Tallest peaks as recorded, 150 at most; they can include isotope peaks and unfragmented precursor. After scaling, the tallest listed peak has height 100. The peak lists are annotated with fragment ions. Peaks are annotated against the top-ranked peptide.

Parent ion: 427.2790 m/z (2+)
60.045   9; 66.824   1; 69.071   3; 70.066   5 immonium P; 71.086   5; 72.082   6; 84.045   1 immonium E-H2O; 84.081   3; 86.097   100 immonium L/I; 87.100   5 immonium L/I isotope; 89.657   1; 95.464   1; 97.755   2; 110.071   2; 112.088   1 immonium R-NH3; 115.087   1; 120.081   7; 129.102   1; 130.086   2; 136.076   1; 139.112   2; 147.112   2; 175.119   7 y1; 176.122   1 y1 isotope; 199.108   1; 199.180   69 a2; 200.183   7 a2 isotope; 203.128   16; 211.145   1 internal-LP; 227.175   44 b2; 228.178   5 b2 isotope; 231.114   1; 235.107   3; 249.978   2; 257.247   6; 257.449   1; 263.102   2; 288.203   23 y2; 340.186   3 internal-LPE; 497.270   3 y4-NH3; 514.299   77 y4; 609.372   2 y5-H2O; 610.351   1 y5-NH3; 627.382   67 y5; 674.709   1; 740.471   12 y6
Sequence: IILPELR
How sure: good, 95%
Could also be: ILIPEIR - speculative, 5%
These differ only by I and L, which have the same mass.
Mods: none
Molecular formula: C40H72N10O10
Calculated mass: 852.5433 Da
Intensity explained: 84%
Bonds covered: 5 of 6
Observed mass: 852.543 Da

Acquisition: Sample source (organism): Flavobacterium johnsoniae. The sample: strain: CJ1827 (streptomycin-resistant derivative of ATCC 17061); material: cell lysate; medium: Casitone Yeast Extract (CYE); extract: anti-GFP co-immunoprecipitation after DSSO cross-linking. The peptides result from digestion with trypsin. Tandem mass spectra were obtained on Q Exactive Plus. These are deconvoluted peaks, so an ion of higher charge, the precursor included, can appear at its 1+ m/z.